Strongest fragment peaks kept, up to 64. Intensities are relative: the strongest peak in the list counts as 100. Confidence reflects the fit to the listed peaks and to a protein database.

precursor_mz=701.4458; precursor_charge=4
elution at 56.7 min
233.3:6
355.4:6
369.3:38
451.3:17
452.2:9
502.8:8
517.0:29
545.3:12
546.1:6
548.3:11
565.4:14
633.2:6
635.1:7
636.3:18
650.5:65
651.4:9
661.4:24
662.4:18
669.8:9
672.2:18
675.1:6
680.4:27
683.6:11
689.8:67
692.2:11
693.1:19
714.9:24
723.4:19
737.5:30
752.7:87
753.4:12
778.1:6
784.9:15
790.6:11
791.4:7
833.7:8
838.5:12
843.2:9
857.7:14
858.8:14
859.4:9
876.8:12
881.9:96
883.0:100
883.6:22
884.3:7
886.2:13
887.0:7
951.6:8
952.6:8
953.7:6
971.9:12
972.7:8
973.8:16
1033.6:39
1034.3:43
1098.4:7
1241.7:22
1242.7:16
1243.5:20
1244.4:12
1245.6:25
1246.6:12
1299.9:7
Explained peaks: 369.3 (b1^2+); 451.3 (y1); 517.0 (b4^2+); 545.3 (b5^2+); 650.5 (b7^2+); 661.4 (y3); 689.8 (y14^3+); 737.5 (b1); 752.7 (y8^2+); 790.6 (y4); 791.4 (y4 isotope); 857.7 (y10^2+); 886.2 (y11^2+); 1033.6 (y14^2+); 1299.9 (b7)
Proposed sequence: (tmtpro)-K(tmtpro)PPTGPLPPSK(tmtpro)EPLK(tmtpro), confident, 99%
Modifications: a TMTpro tag on the N-terminus, a TMTpro tag on K1, a TMTpro tag on K11 and a TMTpro tag on K15; Molecular formula: C106[13C]28H224N22[15N]8O32; Calculated monoisotopic mass: 2801.7525 Da; Explained intensity: 36%; Bond coverage: 7 of 14; Organism: Homo sapiens

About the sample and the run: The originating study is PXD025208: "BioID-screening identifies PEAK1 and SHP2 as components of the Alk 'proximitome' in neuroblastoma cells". Sample origin: Homo sapiens. Recorded for this sample: strain: neuroblastoma cell line expressing inducible ALK-BirA*; material: cells; extract: streptavidin pull-down of biotinylated proteins. Digested with trypsin. The measurements used Orbitrap Fusion Lumos as the mass spectrometer and CID for fragmentation. Fragment m/z values are accurate only to about 0.5.